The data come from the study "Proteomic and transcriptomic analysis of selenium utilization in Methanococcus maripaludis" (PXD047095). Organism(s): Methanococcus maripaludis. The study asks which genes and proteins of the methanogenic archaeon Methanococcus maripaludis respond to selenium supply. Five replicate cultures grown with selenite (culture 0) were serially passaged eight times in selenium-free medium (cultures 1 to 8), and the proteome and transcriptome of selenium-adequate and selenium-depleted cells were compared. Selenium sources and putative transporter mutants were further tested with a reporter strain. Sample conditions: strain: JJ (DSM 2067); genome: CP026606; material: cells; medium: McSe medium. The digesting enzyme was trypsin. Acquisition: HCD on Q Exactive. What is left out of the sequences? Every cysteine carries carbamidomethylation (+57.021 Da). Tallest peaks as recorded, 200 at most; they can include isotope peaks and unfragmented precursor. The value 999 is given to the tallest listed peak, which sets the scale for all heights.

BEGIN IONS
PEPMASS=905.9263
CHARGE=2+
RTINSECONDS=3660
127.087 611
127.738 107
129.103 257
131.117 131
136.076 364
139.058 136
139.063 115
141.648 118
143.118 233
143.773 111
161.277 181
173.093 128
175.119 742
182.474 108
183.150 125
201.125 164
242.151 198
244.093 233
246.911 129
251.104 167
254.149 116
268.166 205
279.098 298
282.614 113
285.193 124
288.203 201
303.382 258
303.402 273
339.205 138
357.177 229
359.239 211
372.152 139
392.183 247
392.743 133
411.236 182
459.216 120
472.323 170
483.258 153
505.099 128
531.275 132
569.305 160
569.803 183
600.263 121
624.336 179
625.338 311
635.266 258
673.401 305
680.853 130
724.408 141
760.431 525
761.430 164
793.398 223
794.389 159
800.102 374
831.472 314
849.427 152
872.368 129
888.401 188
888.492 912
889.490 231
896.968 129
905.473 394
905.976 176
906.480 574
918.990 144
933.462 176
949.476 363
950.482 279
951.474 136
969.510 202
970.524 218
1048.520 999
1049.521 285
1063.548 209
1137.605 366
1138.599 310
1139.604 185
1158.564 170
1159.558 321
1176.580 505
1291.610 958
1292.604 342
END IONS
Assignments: 1048.520 -> y(10), 1291.610 -> y(12), 888.492 -> y(9), 175.119 -> y(1), 760.431 -> y(7), 1176.580 -> y(11), 136.076 -> imm(Y), 1292.604 -> y(12) isotope, 1159.558 -> y(11)-NH3, 831.472 -> y(8), 673.401 -> y(6), 279.098 -> b(2), 1049.521 -> y(10) isotope, 635.266 -> b(5), 392.183 -> b(3), 244.093 -> int. QD, 889.490 -> y(9) isotope, 357.177 -> int. DLQ, 359.239 -> y(3), 288.203 -> y(2), 242.151 -> int. LQ, 1158.564 -> y(11)-H2O, 472.323 -> y(4), 251.104 -> a(2), 201.125 -> int. SL, 761.430 -> y(7) isotope, 372.152 -> int. QDQ
Proposed peptide: YDLQDQCGASNSLAIR
ID confidence: 99%
Modified residues: only the fixed ones | Molecular formula: C74H119N23O28S | Calculated monoisotopic mass: 1809.8316 Da | Explained intensity: 47% | Bond coverage: 13 of 15 | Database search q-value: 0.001 | Peptide ends: one end was not made by the enzyme